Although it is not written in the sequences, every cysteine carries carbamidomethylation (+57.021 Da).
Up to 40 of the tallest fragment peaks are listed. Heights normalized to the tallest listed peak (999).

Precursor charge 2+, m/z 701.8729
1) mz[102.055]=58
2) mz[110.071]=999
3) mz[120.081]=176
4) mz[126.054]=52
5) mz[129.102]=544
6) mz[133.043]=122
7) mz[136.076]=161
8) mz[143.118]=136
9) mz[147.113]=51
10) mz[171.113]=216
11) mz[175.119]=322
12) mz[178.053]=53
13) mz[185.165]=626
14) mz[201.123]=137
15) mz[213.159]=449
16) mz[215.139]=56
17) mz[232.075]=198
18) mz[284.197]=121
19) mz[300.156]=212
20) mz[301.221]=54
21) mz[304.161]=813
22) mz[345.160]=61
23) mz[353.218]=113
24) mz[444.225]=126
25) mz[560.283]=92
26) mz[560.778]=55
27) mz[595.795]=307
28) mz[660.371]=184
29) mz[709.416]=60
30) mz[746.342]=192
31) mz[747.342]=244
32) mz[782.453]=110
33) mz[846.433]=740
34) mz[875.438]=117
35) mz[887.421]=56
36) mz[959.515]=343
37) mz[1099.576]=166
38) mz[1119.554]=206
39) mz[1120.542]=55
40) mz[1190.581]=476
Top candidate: VIACIGEKLDER
P(correct): 99%
Chemical formula: C59H103N17O20S | Mass error: +1.9 ppm | Matched intensity: 65% | Bonds covered: 7 of 11 | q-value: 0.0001
Fragment ions: E immonium = 102.055 | C(cam) immonium = 133.043 | int. IG-28 = 143.118 | int. IG = 171.113 | y1 = 175.119 | a2 = 185.165 | b2 = 213.159 | int. AC = 232.075 | b3 = 284.197 | int. IGE = 300.156 | y2 = 304.161 | int. IAC = 345.160 | b4 = 444.225 | y9^2+ = 560.283 | y10^2+ = 595.795 | y5 = 660.371 | y7 = 846.433 | y8 = 959.515 | b10 = 1099.576 | y9 = 1119.554 | y10 = 1190.581

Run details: Sample from Dreissena polymorpha. Peptides were generated by digestion with trypsin. These spectra were measured on Q Exactive HF.